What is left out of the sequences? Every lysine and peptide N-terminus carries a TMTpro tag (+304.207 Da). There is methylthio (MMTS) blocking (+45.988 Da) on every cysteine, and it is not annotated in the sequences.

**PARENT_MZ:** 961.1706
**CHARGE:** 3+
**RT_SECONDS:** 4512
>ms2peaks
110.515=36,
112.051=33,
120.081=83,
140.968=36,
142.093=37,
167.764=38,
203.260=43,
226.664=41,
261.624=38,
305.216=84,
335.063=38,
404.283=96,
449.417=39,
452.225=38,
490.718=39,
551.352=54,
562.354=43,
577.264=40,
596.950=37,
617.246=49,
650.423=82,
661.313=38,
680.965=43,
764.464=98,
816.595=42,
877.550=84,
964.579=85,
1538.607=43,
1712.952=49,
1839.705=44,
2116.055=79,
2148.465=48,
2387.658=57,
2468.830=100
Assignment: VFVGGLSPDTSEEQIKEYFGA
Confidence: 90%
Competing matches: -
Modifications: only the fixed ones | Molecular formula: C119[13C]14H203N25[15N]4O41 | Theoretical neutral mass: 2880.5042 Da | Explained intensity: 36% | Bonds covered: 6 of 20 | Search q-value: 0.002 | Source protein: Heterogeneous nuclear ribonucleoprotein D-like (HNRNPDL, O14979) | Residues: 235-255 | Measured neutral mass: 2880.490 Da | Termini: one end was not made by the enzyme | Order not fixed by the main ion series: P8-A21
What each peak is:
404.283	b1
551.352	b2
650.423	b3
764.464	b5
877.550	b6
964.579	b7
120.081	immonium F
305.216	whole tag

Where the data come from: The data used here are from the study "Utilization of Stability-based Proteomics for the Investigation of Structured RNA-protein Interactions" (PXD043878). The sample under study is from Homo sapiens. Recorded for this sample: strain: LNCaP; material: nuclear lysate. enzyme=trypsin. The peptide ions were fragmented by HCD; the mass spectrometer was Orbitrap Exploris 480.